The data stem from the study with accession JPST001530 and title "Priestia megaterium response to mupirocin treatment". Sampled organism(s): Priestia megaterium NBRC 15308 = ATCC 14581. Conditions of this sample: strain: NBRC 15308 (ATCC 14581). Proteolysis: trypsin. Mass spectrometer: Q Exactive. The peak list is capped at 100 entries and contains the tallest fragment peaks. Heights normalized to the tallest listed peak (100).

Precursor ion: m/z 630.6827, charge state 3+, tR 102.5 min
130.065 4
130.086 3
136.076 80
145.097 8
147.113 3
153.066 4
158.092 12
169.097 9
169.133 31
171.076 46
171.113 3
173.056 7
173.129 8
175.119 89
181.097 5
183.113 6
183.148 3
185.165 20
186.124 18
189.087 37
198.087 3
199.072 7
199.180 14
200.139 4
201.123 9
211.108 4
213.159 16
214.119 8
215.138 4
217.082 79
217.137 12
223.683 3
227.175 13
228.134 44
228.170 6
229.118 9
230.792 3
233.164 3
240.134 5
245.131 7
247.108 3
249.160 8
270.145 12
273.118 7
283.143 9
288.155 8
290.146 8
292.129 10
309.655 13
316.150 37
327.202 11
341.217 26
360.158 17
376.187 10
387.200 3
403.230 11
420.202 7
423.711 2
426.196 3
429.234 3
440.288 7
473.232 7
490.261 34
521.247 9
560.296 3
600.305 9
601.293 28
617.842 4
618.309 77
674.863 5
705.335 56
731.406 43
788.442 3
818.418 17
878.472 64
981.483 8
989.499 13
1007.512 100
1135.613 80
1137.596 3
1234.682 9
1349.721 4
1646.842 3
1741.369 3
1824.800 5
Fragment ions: y1-NH3 (158.09), SI-CO internal (173.13), y1 (175.12), SI-H2O internal (183.11), VI-CO internal (185.17), NV-CO internal (186.12), a2 (189.09), b2-H2O (199.07), IL-CO internal (199.18), LN-CO internal (200.14), SI internal (201.12), VI internal (213.16), NV internal (214.12), b2 (217.08), IL internal (227.18), LN internal (228.13), VK internal (228.17), ID internal (229.12), y2-NH3 (273.12), a3 (288.16), y2 (290.15), b3 (316.15), LNV internal (327.20), ILN internal (341.22), y3 (403.23), b4 (429.23), VILN internal (440.29), y4-NH3 (473.23), y4 (490.26), y5-H2O (600.31), y5-NH3 (601.29), y10^2+ (617.84), y11^2+ (674.86), y6 (731.41), y7 (878.47), y8-H2O (989.50), y8 (1007.51), y9 (1135.61), y10 (1234.68)
Top hit: TDVILNVKEFLQSIDR - 0.99
Calculated monoisotopic mass: 1889.0258 Da | Precursor mass error: +0.2 ppm
Likely co-fragmented peptide: LMDLFYQYLSPTNMR (3+), giving b2 (245.13), b3 (360.16), y3 (420.20), y4 (521.25), y6 (705.34), y7 (818.42), y8 (981.48)